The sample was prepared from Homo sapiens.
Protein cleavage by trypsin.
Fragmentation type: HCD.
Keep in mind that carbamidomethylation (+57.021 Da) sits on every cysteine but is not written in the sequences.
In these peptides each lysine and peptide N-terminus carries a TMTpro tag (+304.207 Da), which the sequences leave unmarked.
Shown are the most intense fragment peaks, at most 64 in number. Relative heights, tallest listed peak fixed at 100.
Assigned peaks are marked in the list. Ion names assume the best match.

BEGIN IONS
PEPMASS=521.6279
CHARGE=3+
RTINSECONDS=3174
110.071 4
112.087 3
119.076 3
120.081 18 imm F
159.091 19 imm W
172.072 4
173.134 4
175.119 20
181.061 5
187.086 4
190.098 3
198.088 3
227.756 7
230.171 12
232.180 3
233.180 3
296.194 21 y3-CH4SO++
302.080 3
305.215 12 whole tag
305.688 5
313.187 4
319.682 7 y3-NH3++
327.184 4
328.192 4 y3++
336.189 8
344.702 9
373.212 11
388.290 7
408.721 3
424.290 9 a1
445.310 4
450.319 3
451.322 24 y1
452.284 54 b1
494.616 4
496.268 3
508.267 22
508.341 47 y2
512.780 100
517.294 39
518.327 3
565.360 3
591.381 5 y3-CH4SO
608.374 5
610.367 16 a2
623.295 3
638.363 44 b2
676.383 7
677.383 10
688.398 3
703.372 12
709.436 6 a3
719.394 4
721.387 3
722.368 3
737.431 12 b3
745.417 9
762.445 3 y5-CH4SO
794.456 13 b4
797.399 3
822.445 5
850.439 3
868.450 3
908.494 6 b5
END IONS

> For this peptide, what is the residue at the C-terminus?
Lysine (K).

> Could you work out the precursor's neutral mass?
Neutral mass: 1561.862 Da; formula: (m/z − 1.00728) × 3.

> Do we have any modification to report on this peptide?
Yes. Reportable: oxidation on M6.

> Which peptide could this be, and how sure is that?
FWVGNM(+15.99)GK
Certainty: very strong

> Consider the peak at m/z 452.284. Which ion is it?
Assignment for m/z 452.284: b1, i.e. the first residue (F), charge 1+.

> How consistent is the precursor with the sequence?
Theoretical m/z 521.6263; mass error +3.0 ppm.

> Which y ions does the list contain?
y1, y2 and y3.